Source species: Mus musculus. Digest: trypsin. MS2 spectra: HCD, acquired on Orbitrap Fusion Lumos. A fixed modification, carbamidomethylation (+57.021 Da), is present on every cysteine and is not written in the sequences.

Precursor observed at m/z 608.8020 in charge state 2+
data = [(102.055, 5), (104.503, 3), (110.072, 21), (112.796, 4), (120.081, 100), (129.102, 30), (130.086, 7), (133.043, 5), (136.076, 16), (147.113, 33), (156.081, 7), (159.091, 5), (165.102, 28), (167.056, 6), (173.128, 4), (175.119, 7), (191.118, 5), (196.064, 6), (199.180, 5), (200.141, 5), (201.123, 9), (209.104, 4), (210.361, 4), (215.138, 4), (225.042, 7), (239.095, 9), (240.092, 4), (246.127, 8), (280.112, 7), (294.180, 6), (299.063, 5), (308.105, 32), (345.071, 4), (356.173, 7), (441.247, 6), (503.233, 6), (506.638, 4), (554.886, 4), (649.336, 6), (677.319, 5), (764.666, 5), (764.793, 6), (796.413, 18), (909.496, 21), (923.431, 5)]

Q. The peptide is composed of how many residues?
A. Peptide length = 9 residues.

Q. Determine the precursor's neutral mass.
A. 1215.589 Da, from (m/z − 1.00728) × 2.

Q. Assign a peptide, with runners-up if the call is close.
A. FCLFHAFFK (0.99)

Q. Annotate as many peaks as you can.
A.
- immonium H, 110.072
- immonium F, 120.081
- y1-H2O, 129.102
- y1-NH3, 130.086
- immonium C(cam), 133.043
- y1, 147.113
- internal-HA, 209.104
- a2, 280.112
- y2, 294.180
- b2, 308.105
- internal-FHA, 356.173
- y3, 441.247
- y6, 796.413
- y7, 909.496
- b7, 923.431

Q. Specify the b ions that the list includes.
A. b2 and b7.